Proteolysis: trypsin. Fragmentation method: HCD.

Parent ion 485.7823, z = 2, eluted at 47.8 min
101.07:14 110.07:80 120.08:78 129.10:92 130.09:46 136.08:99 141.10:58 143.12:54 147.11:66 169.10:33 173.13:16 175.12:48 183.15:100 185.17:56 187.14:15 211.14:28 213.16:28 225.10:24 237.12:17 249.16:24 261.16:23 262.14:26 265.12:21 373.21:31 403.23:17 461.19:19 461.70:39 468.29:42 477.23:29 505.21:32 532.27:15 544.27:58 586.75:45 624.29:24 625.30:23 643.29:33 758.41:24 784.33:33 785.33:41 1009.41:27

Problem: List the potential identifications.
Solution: VILTPGENK (98%)

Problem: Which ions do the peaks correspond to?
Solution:
- 129.10: y(1)-H2O
- 130.09: y(1)-NH3
- 147.11: y(1)
- 185.17: a(2)
- 213.16: b(2)
- 261.16: y(2)
- 544.27: y(5)
- 758.41: y(7)

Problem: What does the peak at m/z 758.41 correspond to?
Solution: m/z 758.41 is assigned as y(7), that is, the last 7 residues (LTPGENK), charge 1+.

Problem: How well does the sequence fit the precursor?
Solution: Taking 485.7820 as the calculated m/z, the error equals +0.6 ppm.